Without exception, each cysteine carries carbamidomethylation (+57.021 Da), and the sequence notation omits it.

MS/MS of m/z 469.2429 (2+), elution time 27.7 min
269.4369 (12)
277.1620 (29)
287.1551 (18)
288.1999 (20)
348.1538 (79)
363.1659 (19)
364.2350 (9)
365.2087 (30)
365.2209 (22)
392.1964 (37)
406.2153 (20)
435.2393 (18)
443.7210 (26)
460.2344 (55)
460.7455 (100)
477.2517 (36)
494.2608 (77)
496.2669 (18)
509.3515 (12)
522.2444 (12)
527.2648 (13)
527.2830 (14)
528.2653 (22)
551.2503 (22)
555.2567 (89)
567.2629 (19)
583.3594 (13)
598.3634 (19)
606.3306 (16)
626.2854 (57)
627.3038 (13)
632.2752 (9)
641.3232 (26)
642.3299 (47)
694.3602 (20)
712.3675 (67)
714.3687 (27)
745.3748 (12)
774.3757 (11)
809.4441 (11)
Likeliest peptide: QPAFEAFK - 0.95
Modifications: none
Chemical formula: C45H64N10O12
Precursor mass error: +0.8 ppm
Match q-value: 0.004
From protein: ABC transporter, periplasmic substrate-binding protein, hypothetical (BruAb1_0009, Q57G02)
Observed mass: 936.471 Da
Labelled peaks: 555.2567 b5-H2O; 348.1538 int AFE; 494.2608 y4; 712.3675 y6; 626.2854 b6-H2O; 460.2344 precursor-H2O 2+; 641.3232 y5; 365.2209 y3; 694.3602 y6-H2O

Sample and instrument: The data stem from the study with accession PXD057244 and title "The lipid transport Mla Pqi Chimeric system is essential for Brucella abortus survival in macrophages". The sample material stems from Brucella abortus. Recorded for this sample: material: cell lysate; extract: Strep-tag affinity pull-down of MpcA (MagStrep XT beads). Digestion protease: trypsin. Acquisition instrument: timsTOF Pro.